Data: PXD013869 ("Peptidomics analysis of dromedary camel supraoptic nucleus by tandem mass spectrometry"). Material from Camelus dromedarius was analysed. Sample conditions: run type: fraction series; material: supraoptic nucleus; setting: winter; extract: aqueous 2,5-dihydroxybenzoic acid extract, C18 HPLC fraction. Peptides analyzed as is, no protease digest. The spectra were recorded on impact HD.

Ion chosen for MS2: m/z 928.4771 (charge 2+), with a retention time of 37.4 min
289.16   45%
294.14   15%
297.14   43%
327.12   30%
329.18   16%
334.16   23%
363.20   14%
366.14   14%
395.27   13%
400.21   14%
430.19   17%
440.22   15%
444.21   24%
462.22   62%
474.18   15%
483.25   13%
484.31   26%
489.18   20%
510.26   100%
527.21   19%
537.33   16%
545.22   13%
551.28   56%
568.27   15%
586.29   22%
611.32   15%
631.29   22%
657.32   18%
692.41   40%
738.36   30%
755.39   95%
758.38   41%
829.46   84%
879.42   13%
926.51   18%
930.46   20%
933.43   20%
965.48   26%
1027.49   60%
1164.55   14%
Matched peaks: 510.26 (y5), 611.32 (y6 +T), 758.38 (y7 +F), 1027.49 (y10 +PGD), 1164.55 (y11 +H), 484.31 (b5), 692.41 (b7 +AH), 829.46 (b8 +H), 926.51 (b9 +P), 395.27 (b4-H2O), 537.33 (b6-H2O)
Top candidate: LVTVAAHHPGDFTPSVHA - fairly high
Calculated mass: 1854.9377 Da
Precursor error: +1.1 ppm
Cleavages seen: 7 of 17
Neutral mass: 1854.940 Da
Residues the ladder does not order: L1-A5, A6-H7, G10-D11, P14-A18